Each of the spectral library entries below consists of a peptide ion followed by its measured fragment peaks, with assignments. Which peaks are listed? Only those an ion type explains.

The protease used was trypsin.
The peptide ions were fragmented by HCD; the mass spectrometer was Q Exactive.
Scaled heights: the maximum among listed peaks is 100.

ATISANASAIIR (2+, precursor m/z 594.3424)
86.10   100 imm. L/I
902.50   48 y9
744.43   26 y7
815.47   24 y8
175.12   20 y1
268.17   18 b3-H2O
173.09   14 b2
559.36   13 y5
630.39   13 y6
1015.59   10 y10
145.10   10 a2
87.06   8 imm. N
155.08   7 b2-H2O
288.20   6 y2
355.20   4 b4-H2O
373.21   4 b4
158.09   4 y1-NH3
885.48   4 y9-NH3
Assignment confidence: very strong, 99%